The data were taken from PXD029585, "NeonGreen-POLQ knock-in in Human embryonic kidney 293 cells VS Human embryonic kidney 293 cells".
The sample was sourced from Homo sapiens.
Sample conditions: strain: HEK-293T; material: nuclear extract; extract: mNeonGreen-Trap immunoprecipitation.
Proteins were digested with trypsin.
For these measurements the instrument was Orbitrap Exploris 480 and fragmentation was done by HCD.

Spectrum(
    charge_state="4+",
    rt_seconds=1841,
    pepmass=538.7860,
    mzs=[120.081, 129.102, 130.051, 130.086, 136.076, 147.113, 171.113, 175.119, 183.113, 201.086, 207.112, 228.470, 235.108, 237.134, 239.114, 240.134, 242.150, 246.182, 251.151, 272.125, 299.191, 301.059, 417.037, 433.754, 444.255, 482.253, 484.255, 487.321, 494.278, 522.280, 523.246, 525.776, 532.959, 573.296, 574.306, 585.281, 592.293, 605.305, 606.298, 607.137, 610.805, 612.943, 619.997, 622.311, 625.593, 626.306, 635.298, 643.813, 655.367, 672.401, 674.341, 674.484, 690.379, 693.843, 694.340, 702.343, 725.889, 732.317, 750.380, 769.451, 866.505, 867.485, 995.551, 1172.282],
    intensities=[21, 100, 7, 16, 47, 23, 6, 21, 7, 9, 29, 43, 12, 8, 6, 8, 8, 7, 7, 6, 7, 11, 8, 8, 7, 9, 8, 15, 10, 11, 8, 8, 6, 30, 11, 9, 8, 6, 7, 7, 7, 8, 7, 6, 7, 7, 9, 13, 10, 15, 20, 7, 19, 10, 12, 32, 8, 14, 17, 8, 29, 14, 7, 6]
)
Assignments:
147.113: y1+ +K
246.182: y2+ +V
487.321: y4+ +LQ
672.401: y6+ +GQ
769.451: y7+ +P
866.505: y8+ +P
433.754: y8++
995.551: y9+ +E
725.889: y13++
444.255: b4+
573.296: b5+ +E
702.343: b6+ +E
643.813: b11++
129.102: y1-H2O+
130.086: y1-NH3+
655.367: y6-NH3+
635.298: b11-NH3++
674.341: a6+
585.281: PTEKE internal
Candidates:
  LRSSEEPTEKEPPGQLQVK [0.99]
Chemical formula: C92H154N26O33
Theoretical neutral mass: 2151.1172 Da
Share of listed intensity explained: 42%
Backbone bonds with an ion: 10 of 18
Protein match: Cip1-interacting zinc finger protein (CIZ1, Q9ULV3)
Residues: 262-280
Species: Homo sapiens
Precursor neutral mass: 2151.115 Da
Residues the ladder does not order: L1-S4, P7-K10, G14-Q15, L16-Q17